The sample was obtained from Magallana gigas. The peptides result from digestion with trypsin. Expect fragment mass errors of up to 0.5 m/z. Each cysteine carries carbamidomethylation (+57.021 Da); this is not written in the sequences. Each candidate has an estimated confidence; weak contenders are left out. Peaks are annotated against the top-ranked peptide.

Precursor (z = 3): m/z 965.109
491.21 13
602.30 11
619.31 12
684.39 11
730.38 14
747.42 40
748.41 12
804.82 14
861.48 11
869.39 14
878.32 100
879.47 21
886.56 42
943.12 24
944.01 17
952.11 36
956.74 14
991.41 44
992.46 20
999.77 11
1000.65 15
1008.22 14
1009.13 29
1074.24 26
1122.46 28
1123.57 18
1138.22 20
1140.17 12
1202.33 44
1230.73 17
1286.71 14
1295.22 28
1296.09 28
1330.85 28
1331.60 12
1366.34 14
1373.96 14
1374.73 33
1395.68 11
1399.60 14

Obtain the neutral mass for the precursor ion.
The neutral mass is 2892.305 Da, from (m/z − 1.00728) × 3.

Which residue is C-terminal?
Lysine, i.e. K.

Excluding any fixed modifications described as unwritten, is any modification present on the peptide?
Negative.

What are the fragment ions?
491.21 y5; 619.31 y6 +Q; 747.42 y7 +Q; 878.32 y8 +M; 991.41 y9 +I; 1122.46 y10 +M; 1399.60 y12 +NY; 1395.68 b12; 804.82 b14++ +VN; 886.56 b15++ +Y; 952.11 b16++ +M; 1074.24 b18++ +IM; 1138.22 b19++ +Q; 1202.33 b20++ +Q; 1230.73 b21++ +G; 1295.22 b22++ +E; 1330.85 b23++ +A; 1373.96 b24++ +S; 602.30 y6-NH3; 730.38 y7-NH3; 748.41 y7 M+1; 879.47 y8 M+1; 992.46 y9 M+1; 1123.57 y10 M+1

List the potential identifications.
YEYNGPRDETGIVNYMIMQQGEASK
Estimated probability: 99%